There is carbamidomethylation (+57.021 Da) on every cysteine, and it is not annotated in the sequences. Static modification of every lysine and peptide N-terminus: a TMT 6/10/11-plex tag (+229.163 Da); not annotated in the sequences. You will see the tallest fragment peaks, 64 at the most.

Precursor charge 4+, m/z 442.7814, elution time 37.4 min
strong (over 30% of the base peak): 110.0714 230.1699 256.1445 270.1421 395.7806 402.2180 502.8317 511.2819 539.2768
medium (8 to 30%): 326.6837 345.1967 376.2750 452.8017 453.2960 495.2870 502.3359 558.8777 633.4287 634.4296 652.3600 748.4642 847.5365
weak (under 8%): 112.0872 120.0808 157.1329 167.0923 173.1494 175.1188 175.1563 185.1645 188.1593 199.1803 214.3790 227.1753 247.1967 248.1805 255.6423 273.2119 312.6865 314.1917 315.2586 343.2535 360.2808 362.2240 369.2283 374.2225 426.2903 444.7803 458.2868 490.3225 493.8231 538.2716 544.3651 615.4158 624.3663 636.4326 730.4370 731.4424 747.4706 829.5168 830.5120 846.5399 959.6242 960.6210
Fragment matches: 110.0714 H immonium, 199.1803 internal LI-CO, 227.1753 internal LI, 230.1699 tag ion, 270.1421 b3^2, 326.6837 b4^2, 345.1967 b1, 374.2225 a2, 376.2750 y1, 395.7806 y3^2, 402.2180 b2, 452.8017 y4^2, 493.8231 y5-NH3^2, 502.3359 y5^2, 511.2819 a3, 539.2768 b3, 558.8777 y6^2, 615.4158 y7^2, 624.3663 a4, 652.3600 b4
Best hit: DGHLIVNGKK - 99%
Mods: only the fixed ones
Intensity explained: 61%
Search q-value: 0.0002
Precursor neutral mass: 1767.096 Da

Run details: Cleaved with trypsin.